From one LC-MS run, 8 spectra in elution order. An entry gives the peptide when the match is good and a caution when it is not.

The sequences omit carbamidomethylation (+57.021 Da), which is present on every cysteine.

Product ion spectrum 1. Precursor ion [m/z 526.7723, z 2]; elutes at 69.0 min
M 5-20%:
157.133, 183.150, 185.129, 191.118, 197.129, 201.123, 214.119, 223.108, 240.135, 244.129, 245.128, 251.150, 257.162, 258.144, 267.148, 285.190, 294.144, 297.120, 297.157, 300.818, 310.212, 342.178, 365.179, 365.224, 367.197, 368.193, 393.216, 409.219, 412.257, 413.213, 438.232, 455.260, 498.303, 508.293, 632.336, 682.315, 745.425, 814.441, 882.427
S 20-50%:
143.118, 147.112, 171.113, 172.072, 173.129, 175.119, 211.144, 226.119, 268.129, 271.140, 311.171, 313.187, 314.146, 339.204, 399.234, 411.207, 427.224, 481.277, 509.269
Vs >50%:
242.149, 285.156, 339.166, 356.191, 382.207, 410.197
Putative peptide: VASISFDASR (confidence 45%)
Peak labels: 143.12 -> a2; 171.11 -> b2; 175.12 -> y1; 682.32 -> y6; 240.14 -> b3-H2O; 882.43 -> y8; 258.14 -> b3; 245.13 -> y2-NH3

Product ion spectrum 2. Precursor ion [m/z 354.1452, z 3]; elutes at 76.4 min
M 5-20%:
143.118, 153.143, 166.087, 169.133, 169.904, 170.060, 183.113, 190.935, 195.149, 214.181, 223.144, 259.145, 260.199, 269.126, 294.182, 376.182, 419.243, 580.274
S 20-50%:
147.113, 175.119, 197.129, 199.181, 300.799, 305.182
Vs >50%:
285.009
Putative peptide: none found

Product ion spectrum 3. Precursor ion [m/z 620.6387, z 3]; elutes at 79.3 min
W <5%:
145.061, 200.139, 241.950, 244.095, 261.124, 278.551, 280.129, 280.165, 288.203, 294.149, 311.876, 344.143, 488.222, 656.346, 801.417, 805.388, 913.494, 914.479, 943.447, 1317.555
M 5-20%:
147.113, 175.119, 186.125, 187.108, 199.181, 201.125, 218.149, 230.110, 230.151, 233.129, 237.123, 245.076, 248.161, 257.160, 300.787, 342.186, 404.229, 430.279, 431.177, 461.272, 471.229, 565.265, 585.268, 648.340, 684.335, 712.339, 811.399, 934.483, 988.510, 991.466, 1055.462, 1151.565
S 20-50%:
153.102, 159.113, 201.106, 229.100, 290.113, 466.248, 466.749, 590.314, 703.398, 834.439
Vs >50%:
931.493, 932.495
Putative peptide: none found
Part of the spectrum fits: GSYPMIENVTK (2+, m/z 619.81): 145.06 -> b2; 147.11 -> y1; 248.16 -> y2; 461.27 -> y4; 590.31 -> y5; 703.40 -> y6; 834.44 -> y7; 931.49 -> y8

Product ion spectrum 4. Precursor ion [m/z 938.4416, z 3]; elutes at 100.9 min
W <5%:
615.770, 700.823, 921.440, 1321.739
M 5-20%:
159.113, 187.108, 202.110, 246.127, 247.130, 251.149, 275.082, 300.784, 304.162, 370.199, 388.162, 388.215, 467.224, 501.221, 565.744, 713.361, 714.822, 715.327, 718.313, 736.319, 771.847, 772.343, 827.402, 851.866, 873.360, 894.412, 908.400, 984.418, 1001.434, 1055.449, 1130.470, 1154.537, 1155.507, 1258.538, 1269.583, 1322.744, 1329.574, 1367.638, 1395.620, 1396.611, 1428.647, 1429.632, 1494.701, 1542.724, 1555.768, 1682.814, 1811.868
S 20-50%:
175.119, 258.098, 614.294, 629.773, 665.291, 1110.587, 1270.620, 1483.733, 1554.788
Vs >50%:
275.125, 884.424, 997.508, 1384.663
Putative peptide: not identified

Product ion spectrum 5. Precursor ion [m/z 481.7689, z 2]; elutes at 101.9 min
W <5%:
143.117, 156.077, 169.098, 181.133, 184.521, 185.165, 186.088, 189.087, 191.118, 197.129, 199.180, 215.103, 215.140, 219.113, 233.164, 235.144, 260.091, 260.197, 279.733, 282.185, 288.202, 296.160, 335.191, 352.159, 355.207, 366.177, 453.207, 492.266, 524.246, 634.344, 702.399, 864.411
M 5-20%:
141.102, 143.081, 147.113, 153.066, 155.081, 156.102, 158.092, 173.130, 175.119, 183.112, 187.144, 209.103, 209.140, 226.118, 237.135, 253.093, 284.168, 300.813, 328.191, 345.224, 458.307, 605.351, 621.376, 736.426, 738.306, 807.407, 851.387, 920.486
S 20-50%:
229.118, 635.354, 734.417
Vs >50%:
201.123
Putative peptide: no reliable match

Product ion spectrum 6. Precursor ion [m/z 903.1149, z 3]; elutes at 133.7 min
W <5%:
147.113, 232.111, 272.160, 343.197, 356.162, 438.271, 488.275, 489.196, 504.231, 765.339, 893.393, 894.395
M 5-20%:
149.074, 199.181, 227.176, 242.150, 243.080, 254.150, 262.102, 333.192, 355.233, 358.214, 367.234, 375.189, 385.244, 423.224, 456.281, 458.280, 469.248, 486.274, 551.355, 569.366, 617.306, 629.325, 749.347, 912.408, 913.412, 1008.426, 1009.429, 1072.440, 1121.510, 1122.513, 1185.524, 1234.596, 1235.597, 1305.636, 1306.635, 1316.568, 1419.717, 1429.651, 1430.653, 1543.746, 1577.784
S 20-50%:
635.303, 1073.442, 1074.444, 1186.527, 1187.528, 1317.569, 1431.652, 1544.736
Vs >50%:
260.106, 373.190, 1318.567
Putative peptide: no reliable match

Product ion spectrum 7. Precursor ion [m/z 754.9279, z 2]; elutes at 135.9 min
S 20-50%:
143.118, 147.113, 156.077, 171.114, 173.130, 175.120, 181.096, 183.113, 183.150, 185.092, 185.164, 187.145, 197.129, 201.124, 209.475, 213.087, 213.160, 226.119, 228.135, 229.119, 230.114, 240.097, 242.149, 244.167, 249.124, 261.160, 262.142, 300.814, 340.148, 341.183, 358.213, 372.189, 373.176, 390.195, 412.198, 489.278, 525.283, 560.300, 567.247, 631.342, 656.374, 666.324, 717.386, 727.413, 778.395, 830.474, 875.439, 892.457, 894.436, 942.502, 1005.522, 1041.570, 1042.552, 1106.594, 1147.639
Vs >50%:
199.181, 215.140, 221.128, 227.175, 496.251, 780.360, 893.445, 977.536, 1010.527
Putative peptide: TFIGIFLIDGVTGR (confidence 95%)
Source protein: ER membrane protein complex subunit 1 (Emc1, A0A8I5ZYA8)
Peak labels: 221.13 -> a2; 977.54 -> y9; 175.12 -> y1; 1147.64 -> y11; 489.28 -> y5; 249.12 -> b2; 830.47 -> y8; 717.39 -> y7

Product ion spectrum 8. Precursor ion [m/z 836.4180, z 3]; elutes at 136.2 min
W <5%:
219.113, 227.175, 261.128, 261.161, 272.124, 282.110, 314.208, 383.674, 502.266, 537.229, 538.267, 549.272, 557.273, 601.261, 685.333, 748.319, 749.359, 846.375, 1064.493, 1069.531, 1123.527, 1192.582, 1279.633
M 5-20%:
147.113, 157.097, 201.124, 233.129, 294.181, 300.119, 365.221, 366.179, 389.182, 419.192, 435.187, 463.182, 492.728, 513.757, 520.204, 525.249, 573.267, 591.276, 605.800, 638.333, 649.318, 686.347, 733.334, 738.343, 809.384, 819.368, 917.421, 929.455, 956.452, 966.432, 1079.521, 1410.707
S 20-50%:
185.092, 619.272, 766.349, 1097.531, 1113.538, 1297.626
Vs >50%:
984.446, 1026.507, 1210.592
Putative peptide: no reliable match

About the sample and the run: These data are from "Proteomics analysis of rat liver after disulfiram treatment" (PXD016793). The sample comes from Rattus norvegicus. enzyme=trypsin. Fragmentation by HCD; spectra measured on Q Exactive.